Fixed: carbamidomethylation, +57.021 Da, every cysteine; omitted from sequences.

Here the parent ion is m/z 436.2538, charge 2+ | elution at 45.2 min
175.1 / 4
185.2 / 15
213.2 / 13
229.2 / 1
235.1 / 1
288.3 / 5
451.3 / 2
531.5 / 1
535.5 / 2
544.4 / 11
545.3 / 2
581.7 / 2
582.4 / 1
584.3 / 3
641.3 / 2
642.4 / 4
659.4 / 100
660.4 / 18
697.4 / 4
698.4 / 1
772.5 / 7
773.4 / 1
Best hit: VLDQQIR
Estimated confidence: 99%
Mods: none; Molecular formula: C37H66N12O12; Calculated mass: 870.4923 Da; Backbone bonds with an ion: 5 of 6; Protein: Adventurous gliding motility protein U (B9G79_14345, A0A1Z3NB59); Measured neutral mass: 870.493 Da; Order not shown by the fragments: none
Assigned peaks: 175.1 = y1, 185.2 = a2, 213.2 = b2, 288.3 = y2, 544.4 = y4, 545.3 = y4 M+1, 584.3 = b5, 641.3 = y5-H2O, 642.4 = y5-NH3, 659.4 = y5, 660.4 = y5 M+1, 697.4 = b6, 698.4 = b6 M+1, 772.5 = y6, 773.4 = y6 M+1

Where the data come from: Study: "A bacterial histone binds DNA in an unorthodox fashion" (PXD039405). Sample conditions: organism: Bdellovibrio bacteriovorus; material: cells; extract: sucrose gradient top fraction (soluble cytosolic proteins); method: LTQ Orbitrap Velos, CID, 120 min stepped gradient. Proteolysis: trypsin. Peptide fragmentation: CID. Fragments were measured at unit resolution, so match them within 0.5 m/z.